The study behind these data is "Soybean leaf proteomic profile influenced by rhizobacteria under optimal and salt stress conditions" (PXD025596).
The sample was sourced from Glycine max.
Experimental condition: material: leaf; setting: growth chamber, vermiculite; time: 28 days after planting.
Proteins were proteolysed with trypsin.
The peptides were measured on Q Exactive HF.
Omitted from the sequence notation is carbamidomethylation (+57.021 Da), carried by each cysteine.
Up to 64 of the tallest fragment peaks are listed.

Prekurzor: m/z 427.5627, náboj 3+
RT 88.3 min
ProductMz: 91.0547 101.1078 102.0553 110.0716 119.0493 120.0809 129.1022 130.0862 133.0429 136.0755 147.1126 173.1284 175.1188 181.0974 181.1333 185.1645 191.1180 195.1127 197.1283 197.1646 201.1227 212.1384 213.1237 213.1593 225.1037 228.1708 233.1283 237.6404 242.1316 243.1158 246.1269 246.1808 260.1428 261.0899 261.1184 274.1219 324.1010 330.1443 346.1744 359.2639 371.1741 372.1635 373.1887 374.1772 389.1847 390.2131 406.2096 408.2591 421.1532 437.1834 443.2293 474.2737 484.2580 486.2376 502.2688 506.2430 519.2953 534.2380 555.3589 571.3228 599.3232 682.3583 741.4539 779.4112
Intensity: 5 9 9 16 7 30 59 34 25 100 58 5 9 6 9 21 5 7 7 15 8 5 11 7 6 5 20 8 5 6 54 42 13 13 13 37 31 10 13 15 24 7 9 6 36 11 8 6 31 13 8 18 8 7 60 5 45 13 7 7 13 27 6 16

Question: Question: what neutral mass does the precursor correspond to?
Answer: 1279.666 Da, i.e. (m/z − 1.00728) × 3.

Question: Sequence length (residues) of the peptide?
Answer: Residue count: 10.

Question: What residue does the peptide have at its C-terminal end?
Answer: Lysine, K.

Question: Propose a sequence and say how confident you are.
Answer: KMEIPYCIVK [firm]

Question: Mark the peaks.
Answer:
- 101.1078: a1+
- 102.0553: Imm-E
- 129.1022: y1-H2O+
- 130.0862: y1-NH3+
- 133.0429: Imm-C(cam)
- 136.0755: Imm-Y
- 147.1126: y1+
- 185.1645: internal-IV-CO
- 213.1593: internal-IV
- 228.1708: y2-H2O+
- 242.1316: b2-H2O+
- 243.1158: b2-NH3+
- 246.1269: internal-CI-CO
- 246.1808: y2+
- 260.1428: b2+
- 261.0899: internal-ME
- 274.1219: internal-CI
- 324.1010: internal-YC
- 359.2639: y3+
- 371.1741: b3-H2O+
- 373.1887: internal-CIV
- 389.1847: b3+
- 390.2131: y6++
- 421.1532: internal-PYC
- 437.1834: internal-YCI
- 474.2737: a4+
- 484.2580: b4-H2O+
- 502.2688: b4+
- 519.2953: y4+
- 534.2380: internal-IPYC
- 571.3228: a5+
- 599.3232: b5+
- 682.3583: y5+
- 779.4112: y6+